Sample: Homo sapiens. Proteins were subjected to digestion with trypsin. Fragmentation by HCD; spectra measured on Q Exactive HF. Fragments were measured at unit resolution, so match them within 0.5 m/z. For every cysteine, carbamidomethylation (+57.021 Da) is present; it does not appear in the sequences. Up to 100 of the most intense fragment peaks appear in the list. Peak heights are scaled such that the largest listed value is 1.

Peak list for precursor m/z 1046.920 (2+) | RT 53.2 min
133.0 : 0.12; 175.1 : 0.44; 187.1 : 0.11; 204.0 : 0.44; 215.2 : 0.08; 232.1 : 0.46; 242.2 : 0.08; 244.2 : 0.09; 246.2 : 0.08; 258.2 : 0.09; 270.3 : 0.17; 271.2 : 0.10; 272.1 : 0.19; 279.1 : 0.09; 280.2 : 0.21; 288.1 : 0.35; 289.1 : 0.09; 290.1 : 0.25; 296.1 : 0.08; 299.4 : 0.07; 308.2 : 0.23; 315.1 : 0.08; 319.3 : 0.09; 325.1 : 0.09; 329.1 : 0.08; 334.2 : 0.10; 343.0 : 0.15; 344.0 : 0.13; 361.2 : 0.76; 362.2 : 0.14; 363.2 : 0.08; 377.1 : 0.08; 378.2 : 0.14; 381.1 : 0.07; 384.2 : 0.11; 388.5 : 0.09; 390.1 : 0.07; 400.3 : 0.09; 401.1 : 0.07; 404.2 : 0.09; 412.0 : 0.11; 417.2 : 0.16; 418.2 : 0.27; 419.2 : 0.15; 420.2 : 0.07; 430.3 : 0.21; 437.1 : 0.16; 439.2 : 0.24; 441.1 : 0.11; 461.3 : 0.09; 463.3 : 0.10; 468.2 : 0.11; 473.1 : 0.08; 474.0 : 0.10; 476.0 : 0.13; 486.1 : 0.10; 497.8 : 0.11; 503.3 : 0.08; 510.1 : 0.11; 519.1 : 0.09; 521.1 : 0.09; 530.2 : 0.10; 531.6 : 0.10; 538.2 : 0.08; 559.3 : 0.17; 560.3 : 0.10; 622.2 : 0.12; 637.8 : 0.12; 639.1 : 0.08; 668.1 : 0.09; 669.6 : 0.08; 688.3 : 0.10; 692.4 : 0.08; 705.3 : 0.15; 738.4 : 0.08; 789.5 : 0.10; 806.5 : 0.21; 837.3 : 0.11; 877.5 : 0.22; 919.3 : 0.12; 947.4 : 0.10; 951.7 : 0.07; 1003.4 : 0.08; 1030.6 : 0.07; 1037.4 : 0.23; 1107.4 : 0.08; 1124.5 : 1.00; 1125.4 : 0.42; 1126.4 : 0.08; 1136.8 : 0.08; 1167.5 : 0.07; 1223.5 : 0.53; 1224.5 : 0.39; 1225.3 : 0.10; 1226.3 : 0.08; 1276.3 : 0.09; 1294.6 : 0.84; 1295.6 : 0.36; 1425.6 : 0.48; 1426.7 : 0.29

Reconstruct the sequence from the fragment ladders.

Precursor (2+) at m/z 1046.920: neutral mass 2091.825 Da.

The y-ion series, read from the C-terminus, with a start of 19.018 (water plus a proton):
y1 175.1: +156.1 = R
y2 288.1: +113.0 = L/I
y3 417.2: +129.1 = E
y5 705.3: +288.1 = tentatively C(+57.02) + K/Q, order unknown
y6 806.5: +101.2 = T
y7 877.5: +71.0 = A
y8 1037.4: +159.9 = C(+57.02)
y9 1124.5: +87.1 = S
y10 1223.5: +99.0 = V
y11 1294.6: +71.1 = A
y12 1425.6: +131.0 = M
End of the y ladder to MH+: 667.2 = a stretch of undetermined residues

b-ion series, N-terminus onward, starting at 1.007 (a proton):
b2 232.1: +231.1 = tentatively A + C(+57.02), order unknown
b3 361.2: +129.1 = E
b4 521.1: +159.9 = C(+57.02)
b5 668.1: +147.0 = F

Sequence with mass gaps: <231.1>ECFMAVSCAT<288.1>ELR. L stands for leucine or isoleucine, which have the same mass.

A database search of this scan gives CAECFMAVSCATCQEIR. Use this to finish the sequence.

C[Carbamidomethyl]A accounts for the 231.1 gap (calc. 231.068).
C[Carbamidomethyl]Q accounts for the 288.1 gap (calc. 288.089).
Calculated mass 2091.830 Da; observed 2091.825 Da.

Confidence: 0.99
Marked peaks: 133.0 = a1, 175.1 = y1, 204.0 = a2, 232.1 = b2, 270.3 = y2-18, 288.1 = y2, 343.0 = b3-18, 361.2 = b3, 362.2 = b3 M+1, 417.2 = y3, 521.1 = b4, 668.1 = b5, 688.3 = y5-17, 705.3 = y5, 806.5 = y6, 877.5 = y7, 1037.4 = y8, 1107.4 = y9-17, 1124.5 = y9, 1125.4 = y9 M+1, 1223.5 = y10, 1224.5 = y10 M+1, 1294.6 = y11, 1295.6 = y11 M+1, 1425.6 = y12, 1426.7 = y12 M+1